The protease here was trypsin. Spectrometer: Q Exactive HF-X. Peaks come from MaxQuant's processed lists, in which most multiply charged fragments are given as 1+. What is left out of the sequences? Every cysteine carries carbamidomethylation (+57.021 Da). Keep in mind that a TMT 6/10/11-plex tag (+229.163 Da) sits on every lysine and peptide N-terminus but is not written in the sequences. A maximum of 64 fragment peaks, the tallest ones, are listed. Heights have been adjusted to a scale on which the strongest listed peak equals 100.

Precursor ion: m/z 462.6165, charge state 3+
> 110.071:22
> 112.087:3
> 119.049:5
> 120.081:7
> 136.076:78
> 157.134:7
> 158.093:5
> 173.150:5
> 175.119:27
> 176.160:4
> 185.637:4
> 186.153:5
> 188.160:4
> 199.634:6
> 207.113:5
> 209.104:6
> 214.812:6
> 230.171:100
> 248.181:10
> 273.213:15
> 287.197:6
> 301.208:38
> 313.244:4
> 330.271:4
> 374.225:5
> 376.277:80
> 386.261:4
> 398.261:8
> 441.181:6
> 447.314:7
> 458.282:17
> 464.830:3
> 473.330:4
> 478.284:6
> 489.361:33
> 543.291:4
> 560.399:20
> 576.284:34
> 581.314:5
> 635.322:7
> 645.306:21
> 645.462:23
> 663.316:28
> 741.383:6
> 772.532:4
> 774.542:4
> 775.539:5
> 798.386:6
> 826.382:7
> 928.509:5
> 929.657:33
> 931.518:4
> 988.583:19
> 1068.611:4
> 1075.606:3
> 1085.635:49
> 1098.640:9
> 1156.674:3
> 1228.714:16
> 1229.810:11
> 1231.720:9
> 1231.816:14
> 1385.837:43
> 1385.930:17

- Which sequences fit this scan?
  {"APPMDKLR": "99%"}

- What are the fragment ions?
  175.12 y1 | 645.46 y3 | 988.58 y6 | 1085.64 y7 | 301.21 b1 | 398.26 b2 | 741.38 b5 | 1098.64 b6 | 158.09 y1-NH3 | 1068.61 y7-NH3 | 273.21 a1 | 1385.84 precursor | 441.18 internal-PPMD | 112.09 immonium R-NH3 | 230.17 whole tag

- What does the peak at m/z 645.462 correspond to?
  m/z 645.462 is identified as y3, representing the last 3 residues (KLR), charge 1+.

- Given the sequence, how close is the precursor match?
  A theoretical m/z of 462.6162 puts the error at +0.7 ppm.